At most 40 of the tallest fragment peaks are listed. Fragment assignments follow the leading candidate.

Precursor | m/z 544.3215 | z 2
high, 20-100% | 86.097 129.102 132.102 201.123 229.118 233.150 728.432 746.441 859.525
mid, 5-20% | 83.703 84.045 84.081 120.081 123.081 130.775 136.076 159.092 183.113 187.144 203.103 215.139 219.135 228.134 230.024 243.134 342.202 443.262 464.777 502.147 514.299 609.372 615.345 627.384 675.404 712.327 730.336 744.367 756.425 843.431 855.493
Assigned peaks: 229.12 b2 | 86.10 imm L/I | 201.12 a2 | 233.15 y2 | 132.10 y1 | 859.53 y8 | 746.44 y7 | 728.43 y7-H2O | 84.08 imm K-NH3 | 675.40 y6 | 215.14 y2-H2O | 855.49 b8 | 756.43 b7 | 443.26 KQSV internal | 84.05 imm E-H2O | 342.20 b3 | 243.13 EI internal
Assignment: VEIAKQSVTI (secure)
Elemental formula: C48H86N12O16
Monoisotopic mass: 1086.6285 Da
Precursor mass error: -0.0 ppm
Matched intensity: 68%
Bond coverage: 6 of 9
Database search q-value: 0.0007
Protein match: S-phase kinase-associated protein 1 (SKP1, P63208)
Location: 18-27
Residues the ladder does not order: V1-E2, K5-S7

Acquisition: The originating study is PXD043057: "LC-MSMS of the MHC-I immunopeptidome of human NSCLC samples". The sample was obtained from Homo sapiens. Sample details: material: lung tumor tissue; clinical group: non-small cell lung carcinoma; extract: MHC class I immunoprecipitation (W6/32), eluted peptides. No protease was added before measurement. Instrument: orbitrap.